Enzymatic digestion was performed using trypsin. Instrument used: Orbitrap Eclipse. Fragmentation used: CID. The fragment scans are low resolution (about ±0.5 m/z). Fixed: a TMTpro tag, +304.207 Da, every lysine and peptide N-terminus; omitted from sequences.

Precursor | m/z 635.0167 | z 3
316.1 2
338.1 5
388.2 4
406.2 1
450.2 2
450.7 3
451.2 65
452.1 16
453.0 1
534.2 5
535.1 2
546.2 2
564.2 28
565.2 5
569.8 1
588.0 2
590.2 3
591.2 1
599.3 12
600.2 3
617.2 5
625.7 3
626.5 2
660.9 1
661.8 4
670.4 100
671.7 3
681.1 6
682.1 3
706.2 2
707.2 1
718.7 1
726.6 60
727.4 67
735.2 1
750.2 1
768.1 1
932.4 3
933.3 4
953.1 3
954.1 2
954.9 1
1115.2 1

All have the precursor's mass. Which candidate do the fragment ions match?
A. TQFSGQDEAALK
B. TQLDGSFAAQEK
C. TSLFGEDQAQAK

A; TQFSGQDEAALK. Ion types: b and y; matched: 8 for A, 3 for B and 3 for C.

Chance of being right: 99%
Interpreted peaks: 451.2 [y1], 564.2 [y2], 534.2 [b2], 681.1 [b3], 599.3 [b8²⁺], 670.4 [b10²⁺], 727.4 [b11²⁺], 932.4 [y6-H2O], 933.3 [y6-NH3], 590.2 [b8-H2O²⁺], 625.7 [b9-H2O²⁺], 452.1 [y1 M+1], 535.1 [b2 M+1], 565.2 [y2 M+1], 682.1 [b3 M+1]